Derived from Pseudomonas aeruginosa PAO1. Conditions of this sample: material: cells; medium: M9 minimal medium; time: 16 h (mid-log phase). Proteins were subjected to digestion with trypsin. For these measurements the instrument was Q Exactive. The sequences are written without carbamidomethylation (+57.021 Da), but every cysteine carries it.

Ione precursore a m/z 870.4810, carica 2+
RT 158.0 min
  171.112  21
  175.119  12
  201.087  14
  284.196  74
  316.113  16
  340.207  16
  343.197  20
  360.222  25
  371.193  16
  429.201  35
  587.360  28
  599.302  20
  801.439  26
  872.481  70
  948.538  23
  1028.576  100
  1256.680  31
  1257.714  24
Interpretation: GLIAEDLGVAVDQVNVK 99%
Mods: none
Formula: C76H130N20O26
Calculated mass: 1738.9465 Da
Precursor error: +0.5 ppm
Matched intensity: 73%
From protein: 2-C-methyl-D-erythritol 2,4-cyclodiphosphate synthase (ispF, P57708)
Location: 114-130
Precursor neutral mass: 1738.947 Da
Order not fixed by the main ion series: G1-L2, A4-E5, G8-V9, V11-V14, N15-K17
Peak identities:
  171.112  21 "b2"
  175.119  12 "unknown"
  201.087  14 "int AE"
  284.196  74 "b3"
  316.113  16 "int AED"
  340.207  16 "unknown"
  343.197  20 "y3-NH3"
  360.222  25 "y3"
  371.193  16 "unknown"
  429.201  35 "unknown"
  587.360  28 "unknown"
  599.302  20 "b6"
  801.439  26 "y7"
  872.481  70 "y8"
  948.538  23 "unknown"
  1028.576  100 "y10"
  1256.680  31 "y12"
  1257.714  24 "unknown"